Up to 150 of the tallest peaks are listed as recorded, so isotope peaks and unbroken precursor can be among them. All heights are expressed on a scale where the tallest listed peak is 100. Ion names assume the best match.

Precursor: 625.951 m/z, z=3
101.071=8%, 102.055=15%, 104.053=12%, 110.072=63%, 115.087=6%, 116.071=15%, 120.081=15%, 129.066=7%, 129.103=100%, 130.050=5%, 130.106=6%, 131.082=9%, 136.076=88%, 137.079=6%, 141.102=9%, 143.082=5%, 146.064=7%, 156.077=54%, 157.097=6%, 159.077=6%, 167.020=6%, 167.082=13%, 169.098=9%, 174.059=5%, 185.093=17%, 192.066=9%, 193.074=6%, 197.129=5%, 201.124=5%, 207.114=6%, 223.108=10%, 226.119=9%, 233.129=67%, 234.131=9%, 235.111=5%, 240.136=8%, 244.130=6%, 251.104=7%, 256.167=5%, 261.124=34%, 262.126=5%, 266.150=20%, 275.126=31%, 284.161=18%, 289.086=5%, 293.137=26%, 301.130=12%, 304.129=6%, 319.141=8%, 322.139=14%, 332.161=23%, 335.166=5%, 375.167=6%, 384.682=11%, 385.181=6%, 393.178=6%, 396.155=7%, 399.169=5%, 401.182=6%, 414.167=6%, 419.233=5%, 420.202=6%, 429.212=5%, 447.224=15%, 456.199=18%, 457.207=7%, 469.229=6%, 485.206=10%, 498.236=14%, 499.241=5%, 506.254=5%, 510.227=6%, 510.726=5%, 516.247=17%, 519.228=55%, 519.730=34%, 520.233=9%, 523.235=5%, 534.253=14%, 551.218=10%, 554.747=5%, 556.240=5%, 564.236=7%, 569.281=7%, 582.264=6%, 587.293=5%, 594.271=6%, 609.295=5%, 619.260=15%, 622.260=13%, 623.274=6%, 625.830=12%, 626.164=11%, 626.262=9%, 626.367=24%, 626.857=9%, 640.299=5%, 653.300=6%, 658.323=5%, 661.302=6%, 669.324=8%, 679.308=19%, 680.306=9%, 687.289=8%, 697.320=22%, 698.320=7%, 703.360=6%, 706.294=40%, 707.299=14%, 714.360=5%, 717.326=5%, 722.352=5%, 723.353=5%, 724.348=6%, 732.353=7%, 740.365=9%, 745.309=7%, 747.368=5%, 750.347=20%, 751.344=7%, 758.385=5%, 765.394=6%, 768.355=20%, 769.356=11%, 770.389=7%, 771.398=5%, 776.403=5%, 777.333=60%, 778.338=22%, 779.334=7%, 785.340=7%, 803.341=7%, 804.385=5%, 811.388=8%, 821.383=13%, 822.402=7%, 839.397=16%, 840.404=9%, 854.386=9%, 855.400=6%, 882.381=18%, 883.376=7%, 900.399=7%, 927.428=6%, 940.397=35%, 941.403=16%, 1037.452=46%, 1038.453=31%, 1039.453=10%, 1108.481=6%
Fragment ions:
156.077	y(1)+ +H
293.137	y(2)+ +H
456.199	y(3)+ +Y
619.260	y(4)+ +Y
706.294	y(5)+ +S
777.333	y(6)+ +A
940.397	y(7)+ +Y
1037.452	y(8)+ +P
519.228	y(8)++
1108.481	y(9)+ +A
554.747	y(9)++
185.093	b(2)+ +PS
284.161	b(3)+ +V
447.224	b(4)+ +Y
534.253	b(5)+ +S
697.320	b(6)+ +Y
768.355	b(7)+ +A
839.397	b(8)+ +A
275.126	y(2)-H2O+
510.227	y(8)-H2O++
167.082	b(2)-H2O+
266.150	b(3)-H2O+
429.212	b(4)-H2O+
516.247	b(5)-H2O+
679.308	b(6)-H2O+
750.347	b(7)-H2O+
821.383	b(8)-H2O+
157.097	a(2)+
256.167	a(3)+
669.324	a(6)+
740.365	a(7)+
115.087	internal AA-CO
131.082	internal AS-CO
141.102	internal AP-CO
143.082	internal AA
159.077	internal AS
169.098	internal AP
223.108	internal YS-CO
233.129	internal PY-CO
240.136	internal AAP
251.104	internal YS
261.124	internal PY
301.130	internal YH
304.129	internal SYA-H2O
322.139	internal SYA
332.161	internal APY
393.178	internal SYAA
396.155	internal YSY-H2O
414.167	internal YSY
485.206	internal YSYA
110.072	imm(H)
136.076	imm(Y)
137.079	imm(Y) isotope
234.131	internal PY-CO isotope
262.126	internal PY isotope
457.207	y(3)+ isotope
510.726	y(8)-H2O++ isotope
519.730	y(8)++ isotope
520.233	y(8)++ 2nd isotope
680.306	b(6)-H2O+ isotope
698.320	b(6)+ isotope
707.299	y(5)+ isotope
751.344	b(7)-H2O+ isotope
769.356	b(7)+ isotope
778.338	y(6)+ isotope
840.404	b(8)+ isotope
941.403	y(7)+ isotope
1038.453	y(8)+ isotope
1039.453	y(8)+ 2nd isotope
Proposed sequence: PSVYSYAAPYASYYHH
Reliability: 99%
Also possible: none
PTMs: none
Elemental formula: C90H114N20O25
Intensity explained: 65%
Cleavages seen: 14 of 15
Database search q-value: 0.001
Protein match: Cuticle protein 12.5-like (LOC103511709, A0A1S3D5E8)
Neutral mass: 1874.831 Da
Residues whose order the peaks leave open: P1-S2

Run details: Source species: Diaphorina citri. The study develops methods to extract endogenous peptides from the Asian citrus psyllid, the insect vector of the bacteria causing Huanglongbing, and describes its native peptidome with a focus on candidate neuropeptides. Phenol, chloroform/methanol and TCA/acetone extraction methods were compared. The experiment did not involve protease digestion of the sample. The mass spectrometer used for acquisition was Orbitrap Fusion Lumos.